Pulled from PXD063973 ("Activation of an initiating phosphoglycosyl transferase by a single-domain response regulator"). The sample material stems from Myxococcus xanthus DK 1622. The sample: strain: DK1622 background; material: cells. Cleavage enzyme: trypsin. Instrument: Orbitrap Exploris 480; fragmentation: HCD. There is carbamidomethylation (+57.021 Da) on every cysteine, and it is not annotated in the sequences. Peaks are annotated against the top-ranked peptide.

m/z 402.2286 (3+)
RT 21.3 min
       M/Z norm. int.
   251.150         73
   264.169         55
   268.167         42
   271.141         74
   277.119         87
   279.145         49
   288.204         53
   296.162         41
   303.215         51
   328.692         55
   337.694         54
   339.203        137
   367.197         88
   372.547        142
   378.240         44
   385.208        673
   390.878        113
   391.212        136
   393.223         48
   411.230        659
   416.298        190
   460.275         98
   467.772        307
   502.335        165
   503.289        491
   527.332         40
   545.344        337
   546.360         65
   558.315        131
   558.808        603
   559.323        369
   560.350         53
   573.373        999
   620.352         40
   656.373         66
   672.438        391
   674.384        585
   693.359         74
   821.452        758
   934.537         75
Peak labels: 303.215 y2+ +RK, 416.298 y3+ +L, 545.344 y4+ +E, 674.384 y5+ +E, 337.694 y5++, 821.452 y6+ +F, 411.230 y6++, 934.537 y7+ +L, 467.772 y7++, 503.289 y8++ +A, 271.141 b3+ +AQA, 527.332 y4-H2O+, 264.169 y4-H2O++, 656.373 y5-H2O+, 328.692 y5-H2O++, 558.315 y9-H2O++, 558.808 y9-NH3++, 367.197 b4-NH3+, 277.119 int. FE
Best match: AQALFEELRK
Est. probability: 0.99
Mods: none | Chemical formula: C54H89N15O16 | Calculated monoisotopic mass: 1203.6612 Da | Share of listed intensity explained: 55% | Backbone bonds with an ion: 7 of 9 | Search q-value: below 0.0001 | From protein: Lipoprotein (MXAN_4966, Q1D2K1) | Position in protein: 161-170 | Measured neutral mass: 1203.664 Da | Order taken from the database: A1-Q2, R9-K10